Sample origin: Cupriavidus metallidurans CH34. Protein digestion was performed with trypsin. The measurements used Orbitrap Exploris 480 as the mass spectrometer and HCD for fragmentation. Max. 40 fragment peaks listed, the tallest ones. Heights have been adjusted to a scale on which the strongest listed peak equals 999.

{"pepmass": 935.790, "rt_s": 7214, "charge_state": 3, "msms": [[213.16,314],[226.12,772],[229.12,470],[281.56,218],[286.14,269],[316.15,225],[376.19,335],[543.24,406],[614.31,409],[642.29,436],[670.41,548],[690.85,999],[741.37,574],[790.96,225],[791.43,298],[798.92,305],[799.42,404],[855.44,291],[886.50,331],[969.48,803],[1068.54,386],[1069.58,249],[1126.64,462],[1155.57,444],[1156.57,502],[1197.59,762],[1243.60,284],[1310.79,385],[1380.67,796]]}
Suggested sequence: GQYGHVVLDVEPMPQGGGYEFVDAIK [90%]
Modifications: none
Elemental formula: C127H189N31O39S
Monoisotopic mass: 2804.3480 Da
Matched intensity: 65%
Bond coverage: 8 of 25
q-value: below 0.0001
Protein's organism: Cupriavidus metallidurans
Measured neutral mass: 2804.348 Da
Peak identities:
213.16: internal-VL
226.12: internal-PQ
229.12: internal-LD
286.14: internal-VDA
543.24: b5
614.31: a6
642.29: b6
690.85: y13 2+
741.37: b7
969.48: b9
1068.54: b10
1155.57: y11
1156.57: y11 isotope
1197.59: b11
1380.67: y13